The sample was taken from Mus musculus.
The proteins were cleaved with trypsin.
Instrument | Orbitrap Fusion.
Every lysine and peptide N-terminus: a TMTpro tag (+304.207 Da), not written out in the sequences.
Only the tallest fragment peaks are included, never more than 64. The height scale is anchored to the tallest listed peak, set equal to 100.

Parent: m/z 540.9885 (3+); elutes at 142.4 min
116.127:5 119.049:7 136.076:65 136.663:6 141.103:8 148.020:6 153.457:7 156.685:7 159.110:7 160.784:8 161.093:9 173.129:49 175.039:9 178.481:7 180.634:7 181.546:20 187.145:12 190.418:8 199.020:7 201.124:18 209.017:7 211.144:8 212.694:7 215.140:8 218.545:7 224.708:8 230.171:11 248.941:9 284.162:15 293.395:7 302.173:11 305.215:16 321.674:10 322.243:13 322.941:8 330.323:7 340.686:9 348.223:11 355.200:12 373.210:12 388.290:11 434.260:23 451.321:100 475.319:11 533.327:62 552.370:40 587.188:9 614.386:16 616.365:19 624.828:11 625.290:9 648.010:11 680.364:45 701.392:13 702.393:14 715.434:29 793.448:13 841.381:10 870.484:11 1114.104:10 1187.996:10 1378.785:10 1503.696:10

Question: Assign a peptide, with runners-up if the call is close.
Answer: EVM[Oxidation]LLTYK (prob. 99%)

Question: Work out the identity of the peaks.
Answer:
| m/z | ion |
|---|---|
| 136.076 | Imm-Y |
| 305.215 | tag ion |
| 434.260 | b1 |
| 451.321 | y1 |
| 533.327 | b2 |
| 614.386 | y2 |
| 616.365 | b3-64 |
| 680.364 | b3 |
| 715.434 | y3 |
| 793.448 | b4 |

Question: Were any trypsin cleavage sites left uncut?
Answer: None present.

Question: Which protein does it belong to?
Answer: Diacylglycerol kinase iota (Dgki, D3YWQ0), residues 661 to 668.

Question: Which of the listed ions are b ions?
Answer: b1, b2, b3 and b4.

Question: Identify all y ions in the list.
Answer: y1, y2 and y3.